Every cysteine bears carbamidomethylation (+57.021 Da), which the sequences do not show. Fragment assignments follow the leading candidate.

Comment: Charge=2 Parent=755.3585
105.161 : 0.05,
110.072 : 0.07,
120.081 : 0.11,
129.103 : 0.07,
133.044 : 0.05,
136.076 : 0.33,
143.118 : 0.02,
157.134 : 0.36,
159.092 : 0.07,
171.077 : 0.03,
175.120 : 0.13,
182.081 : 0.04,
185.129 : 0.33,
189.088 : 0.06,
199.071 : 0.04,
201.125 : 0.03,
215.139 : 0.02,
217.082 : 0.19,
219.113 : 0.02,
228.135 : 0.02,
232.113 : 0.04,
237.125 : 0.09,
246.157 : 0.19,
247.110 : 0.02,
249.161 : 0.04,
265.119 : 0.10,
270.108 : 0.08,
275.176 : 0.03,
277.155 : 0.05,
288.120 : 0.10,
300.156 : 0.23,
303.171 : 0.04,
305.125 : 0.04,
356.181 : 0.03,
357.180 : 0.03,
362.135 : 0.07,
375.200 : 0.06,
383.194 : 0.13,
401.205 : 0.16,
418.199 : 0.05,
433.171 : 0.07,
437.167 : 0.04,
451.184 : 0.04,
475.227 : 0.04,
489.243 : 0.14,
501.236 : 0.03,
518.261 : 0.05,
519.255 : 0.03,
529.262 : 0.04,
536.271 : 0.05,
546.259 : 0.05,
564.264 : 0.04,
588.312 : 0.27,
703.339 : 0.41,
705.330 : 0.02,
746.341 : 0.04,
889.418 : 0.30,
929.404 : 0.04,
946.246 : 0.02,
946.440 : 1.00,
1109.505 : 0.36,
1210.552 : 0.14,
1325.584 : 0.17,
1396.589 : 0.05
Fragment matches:
| m/z | ion |
|---|---|
| 136.076 | immonium Y |
| 157.134 | a2 |
| 159.092 | immonium W |
| 175.120 | y1 |
| 185.129 | b2 |
| 189.088 | int DT-CO |
| 199.071 | int DT-H2O |
| 217.082 | int DT |
| 237.125 | int TY-CO |
| 246.157 | y2 |
| 247.110 | int TY-H2O |
| 265.119 | int TY |
| 270.108 | int ADT-H2O |
| 288.120 | int ADT |
| 300.156 | b3 |
| 375.200 | y3 |
| 383.194 | b4-H2O |
| 401.205 | b4 |
| 437.167 | int DTYG |
| 451.184 | int ADTY |
| 489.243 | y4 |
| 536.271 | a5 |
| 546.259 | b5-H2O |
| 564.264 | b5 |
| 588.312 | y5 |
| 703.339 | y6 |
| 889.418 | y7 |
| 946.440 | y8 |
| 1109.505 | y9 |
| 1210.552 | y10 |
| 1325.584 | y11 |
First choice: LADTYGWDVNEAR
Match confidence: 99%
Calculated mass: 1508.6896 Da; Matched intensity: 80%; Cleavages seen: 11 of 12; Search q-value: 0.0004; Observed mass: 1508.702 Da; Cleavage: one end was not made by the enzyme; Order not fixed by the main ion series: L1-A2

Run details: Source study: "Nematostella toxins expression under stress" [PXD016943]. Sample organism: Nematostella vectensis. Recorded for this sample: material: whole polyps (3 females pooled); strain: North Carolina population; treatment: control (20 °C, normal conditions). enzyme=trypsin. Run on Q Exactive, fragmented with HCD.